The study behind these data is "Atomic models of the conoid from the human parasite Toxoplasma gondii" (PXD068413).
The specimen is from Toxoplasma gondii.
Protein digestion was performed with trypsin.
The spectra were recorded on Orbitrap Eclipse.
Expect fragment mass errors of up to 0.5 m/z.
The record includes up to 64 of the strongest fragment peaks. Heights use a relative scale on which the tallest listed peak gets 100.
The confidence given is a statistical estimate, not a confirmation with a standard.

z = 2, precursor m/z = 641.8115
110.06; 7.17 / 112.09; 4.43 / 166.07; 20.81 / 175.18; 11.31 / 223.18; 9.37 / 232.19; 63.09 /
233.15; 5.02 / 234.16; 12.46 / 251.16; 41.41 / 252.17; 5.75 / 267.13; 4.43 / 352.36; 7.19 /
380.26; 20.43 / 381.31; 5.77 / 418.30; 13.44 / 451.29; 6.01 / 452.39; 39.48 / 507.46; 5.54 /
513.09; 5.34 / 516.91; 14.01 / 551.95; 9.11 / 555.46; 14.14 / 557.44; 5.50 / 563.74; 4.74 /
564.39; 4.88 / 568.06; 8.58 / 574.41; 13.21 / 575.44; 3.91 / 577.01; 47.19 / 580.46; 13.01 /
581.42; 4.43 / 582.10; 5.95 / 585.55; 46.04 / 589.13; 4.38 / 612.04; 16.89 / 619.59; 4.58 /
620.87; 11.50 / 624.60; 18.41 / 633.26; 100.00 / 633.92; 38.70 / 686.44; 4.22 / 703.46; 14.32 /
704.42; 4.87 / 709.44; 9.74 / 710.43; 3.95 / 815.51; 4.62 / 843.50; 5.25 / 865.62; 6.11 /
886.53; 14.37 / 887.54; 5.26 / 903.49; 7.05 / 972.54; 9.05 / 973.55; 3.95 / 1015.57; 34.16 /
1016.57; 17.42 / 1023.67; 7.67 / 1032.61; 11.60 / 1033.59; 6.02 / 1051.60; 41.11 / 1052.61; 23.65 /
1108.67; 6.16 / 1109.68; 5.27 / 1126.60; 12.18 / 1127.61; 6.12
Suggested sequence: IHEAEERGEGR, secure
Mods: none | Formula: C51H83N19O20 | Calculated monoisotopic mass: 1281.6062 Da | Matched intensity: 68% | Backbone bonds with an ion: 9 of 10 | Taxon: Toxoplasma gondii | Residues the ladder does not order: G8-E9
Peaks accounted for:
y(1): 175.18
y(2): 232.19
y(4): 418.30
y(5): 574.41
y(6): 703.46
y(8): 903.49
y(8)²⁺: 452.39
y(9): 1032.61
y(9)²⁺: 516.91
y(10)²⁺: 585.55
b(2): 251.16
b(3): 380.26
b(4): 451.29
b(5): 580.46
b(6): 709.44
b(7): 865.62
b(9): 1051.60
b(10): 1108.67
y(5)-NH3: 557.44
y(6)-NH3: 686.44
y(7)-NH3: 815.51
y(8)-NH3: 886.53
y(9)-NH3: 1015.57
a(2): 223.18
a(9): 1023.67
precursor-H2O²⁺: 633.26
immonium H: 110.06
b(3) iso1: 381.31
y(5) iso1: 575.44
b(5) iso1: 581.42
y(6) iso1: 704.42
b(6) iso1: 710.43
y(8)-NH3 iso1: 887.54
y(9)-NH3 iso1: 1016.57
b(9) iso1: 1052.61
b(10) iso1: 1109.68